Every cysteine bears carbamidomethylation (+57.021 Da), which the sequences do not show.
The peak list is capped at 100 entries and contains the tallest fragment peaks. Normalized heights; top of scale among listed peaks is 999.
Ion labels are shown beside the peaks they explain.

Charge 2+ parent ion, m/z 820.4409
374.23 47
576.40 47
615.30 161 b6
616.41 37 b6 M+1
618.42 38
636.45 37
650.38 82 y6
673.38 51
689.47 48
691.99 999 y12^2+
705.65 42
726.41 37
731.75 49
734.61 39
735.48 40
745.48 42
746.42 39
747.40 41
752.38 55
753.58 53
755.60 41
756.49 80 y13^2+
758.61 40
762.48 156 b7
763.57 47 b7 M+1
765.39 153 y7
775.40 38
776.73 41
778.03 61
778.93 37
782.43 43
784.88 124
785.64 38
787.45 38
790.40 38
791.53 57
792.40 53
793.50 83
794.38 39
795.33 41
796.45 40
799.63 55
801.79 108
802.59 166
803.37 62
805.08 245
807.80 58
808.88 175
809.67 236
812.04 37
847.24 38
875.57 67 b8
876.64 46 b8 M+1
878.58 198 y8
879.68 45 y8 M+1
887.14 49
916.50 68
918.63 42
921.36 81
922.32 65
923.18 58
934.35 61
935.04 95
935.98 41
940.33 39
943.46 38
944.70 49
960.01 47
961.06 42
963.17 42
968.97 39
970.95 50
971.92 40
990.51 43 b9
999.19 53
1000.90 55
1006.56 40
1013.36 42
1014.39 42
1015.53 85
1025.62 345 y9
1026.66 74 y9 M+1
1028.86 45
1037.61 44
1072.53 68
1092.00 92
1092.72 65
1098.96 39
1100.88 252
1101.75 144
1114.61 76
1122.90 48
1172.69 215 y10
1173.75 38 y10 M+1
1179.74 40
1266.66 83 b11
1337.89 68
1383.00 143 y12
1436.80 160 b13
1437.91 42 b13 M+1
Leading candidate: GAEPLFFLDYLAVGK, almost certain
Modifications: none | Calculated monoisotopic mass: 1638.8657 Da | Error: +0.9 ppm | Share of listed intensity explained: 39% | Backbone bonds with an ion: 9 of 14 | Taxon: Bacillus subtilis | Observed mass: 1638.867 Da | Termini: one end was not made by the enzyme | Residues the ladder does not order: G1-A2, P4-L5, Y10-L11, A12-V13, G14-K15

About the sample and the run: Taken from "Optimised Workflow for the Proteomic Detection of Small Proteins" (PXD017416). This one is from Bacillus subtilis subsp. subtilis str. 168. The protease used was trypsin. Note that fragmentation was by CID. Expect fragment mass errors of up to 0.5 m/z.